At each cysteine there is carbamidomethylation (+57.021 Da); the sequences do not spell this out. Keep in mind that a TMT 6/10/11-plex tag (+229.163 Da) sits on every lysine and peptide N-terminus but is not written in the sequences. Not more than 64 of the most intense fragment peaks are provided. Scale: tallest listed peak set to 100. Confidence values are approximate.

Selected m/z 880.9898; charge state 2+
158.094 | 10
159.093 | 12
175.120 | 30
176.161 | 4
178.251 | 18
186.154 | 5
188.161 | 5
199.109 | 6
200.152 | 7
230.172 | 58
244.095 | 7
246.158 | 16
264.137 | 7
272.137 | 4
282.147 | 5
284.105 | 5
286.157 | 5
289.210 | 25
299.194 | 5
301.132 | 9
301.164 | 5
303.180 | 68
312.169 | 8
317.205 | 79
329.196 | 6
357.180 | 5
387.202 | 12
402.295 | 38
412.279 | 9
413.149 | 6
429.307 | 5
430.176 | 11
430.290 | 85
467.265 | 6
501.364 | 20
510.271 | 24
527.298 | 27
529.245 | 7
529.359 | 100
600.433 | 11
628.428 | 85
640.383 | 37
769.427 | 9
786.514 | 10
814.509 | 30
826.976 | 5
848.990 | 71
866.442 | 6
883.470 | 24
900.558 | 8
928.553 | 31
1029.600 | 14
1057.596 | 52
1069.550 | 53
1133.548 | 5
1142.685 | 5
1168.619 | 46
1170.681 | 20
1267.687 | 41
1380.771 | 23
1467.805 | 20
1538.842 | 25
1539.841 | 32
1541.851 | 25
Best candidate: SIVVWNELPTM[Oxidation]AR
Certainty: 85%
Alternative assignments: SIVVWNELP[Oxidation]TMAR, 15%
Modifications: oxidation on M11
Theoretical neutral mass: 1759.9494 Da
Precursor error: +8.9 ppm
Matched intensity: 79%
Backbone bonds with an ion: 10 of 12
Protein match: LUD domain-containing protein (Dhaf_3261, B8G1M7)
Protein positions: 84-96
Taxon: Desulfitobacterium hafniense
Specificity: one end was not made by the enzyme
Order not shown by the fragments: P9-M11
Ion assignments for the leading candidate:
158.094 | 10 y1-NH3
159.093 | 12 imm. W
175.120 | 30 y1
176.161 | 4 none
178.251 | 18 none
186.154 | 5 none
188.161 | 5 none
199.109 | 6 int(PT)
200.152 | 7 none
230.172 | 58 intact tag
244.095 | 7 int(NE)
246.158 | 16 y2
264.137 | 7 none
272.137 | 4 none
282.147 | 5 none
284.105 | 5 none
286.157 | 5 int(VW)
289.210 | 25 a1
299.194 | 5 none
301.132 | 9 int(WN)
301.164 | 5 none
303.180 | 68 none
312.169 | 8 none
317.205 | 79 b1
329.196 | 6 y3-CH4SO
357.180 | 5 int(NEL)
387.202 | 12 none
402.295 | 38 a2
412.279 | 9 b2-H2O
413.149 | 6 none
429.307 | 5 none
430.176 | 11 int(WNE)
430.290 | 85 b2
467.265 | 6 none
501.364 | 20 a3
510.271 | 24 none
527.298 | 27 y5-CH4SO
529.245 | 7 int(VWNE)
529.359 | 100 b3
600.433 | 11 a4
628.428 | 85 b4
640.383 | 37 y6-CH4SO
769.427 | 9 y7-CH4SO
786.514 | 10 a5
814.509 | 30 b5
826.976 | 5 none
848.990 | 71 precursor-CH4SO 2+
866.442 | 6 none
883.470 | 24 y8-CH4SO
900.558 | 8 a6
928.553 | 31 b6
1029.600 | 14 a7
1057.596 | 52 b7
1069.550 | 53 y9-CH4SO
1133.548 | 5 y9
1142.685 | 5 a8
1168.619 | 46 y10-CH4SO
1170.681 | 20 b8
1267.687 | 41 y11-CH4SO
1380.771 | 23 y12-CH4SO
1467.805 | 20 none
1538.842 | 25 none
1539.841 | 32 none
1541.851 | 25 none

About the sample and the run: Sample species: Desulfitobacterium hafniense DCB-2. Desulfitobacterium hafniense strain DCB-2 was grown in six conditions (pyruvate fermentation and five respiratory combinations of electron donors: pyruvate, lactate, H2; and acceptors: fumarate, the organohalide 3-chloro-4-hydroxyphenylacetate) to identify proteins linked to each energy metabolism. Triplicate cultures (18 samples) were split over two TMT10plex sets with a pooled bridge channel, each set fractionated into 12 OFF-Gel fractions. Recorded for this sample: strain: DCB-2; material: cells; extract: OFF-Gel peptide fraction; fraction: 07. The protease used was trypsin. Precursors were fragmented using HCD; instrument: Orbitrap Fusion Lumos.